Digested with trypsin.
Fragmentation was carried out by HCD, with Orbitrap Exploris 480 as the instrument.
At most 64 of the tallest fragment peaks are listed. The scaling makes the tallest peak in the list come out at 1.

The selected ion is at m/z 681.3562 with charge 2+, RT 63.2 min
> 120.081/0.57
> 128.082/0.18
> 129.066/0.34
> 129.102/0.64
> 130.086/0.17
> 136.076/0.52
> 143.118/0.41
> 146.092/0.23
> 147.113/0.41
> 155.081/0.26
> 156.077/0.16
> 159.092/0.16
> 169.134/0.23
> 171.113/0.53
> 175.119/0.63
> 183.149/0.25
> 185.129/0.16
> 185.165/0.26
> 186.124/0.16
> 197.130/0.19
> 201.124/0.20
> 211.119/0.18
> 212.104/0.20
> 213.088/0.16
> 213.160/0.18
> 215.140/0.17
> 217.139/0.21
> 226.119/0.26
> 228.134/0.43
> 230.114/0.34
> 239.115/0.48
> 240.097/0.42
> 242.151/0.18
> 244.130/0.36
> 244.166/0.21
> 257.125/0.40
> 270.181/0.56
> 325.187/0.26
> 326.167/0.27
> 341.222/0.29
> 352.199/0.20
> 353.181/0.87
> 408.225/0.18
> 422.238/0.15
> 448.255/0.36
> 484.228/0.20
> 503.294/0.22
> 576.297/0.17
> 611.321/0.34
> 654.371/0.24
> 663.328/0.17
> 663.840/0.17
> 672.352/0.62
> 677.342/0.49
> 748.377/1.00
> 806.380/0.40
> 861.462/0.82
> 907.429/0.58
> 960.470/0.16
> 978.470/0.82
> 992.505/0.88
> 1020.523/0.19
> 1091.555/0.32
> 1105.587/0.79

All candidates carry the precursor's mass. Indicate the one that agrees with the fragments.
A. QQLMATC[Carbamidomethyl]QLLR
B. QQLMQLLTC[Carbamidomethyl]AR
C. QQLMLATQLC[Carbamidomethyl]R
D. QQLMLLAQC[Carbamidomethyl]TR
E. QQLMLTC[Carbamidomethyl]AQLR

Choice C (QQLMLATQLC[Carbamidomethyl]R).

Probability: 99%
Fragment ions: y6 at 748.38, y8 at 992.51, b3-NH3 at 353.18, y7 at 861.46, y9 at 1105.59, y1 at 175.12, p-H2O++ at 672.35, y5 at 677.34, b2-H2O at 239.12, b2-NH3 at 240.10, b2 at 257.13, b4-NH3 at 484.23, b3-H2O at 352.20, y4 at 576.30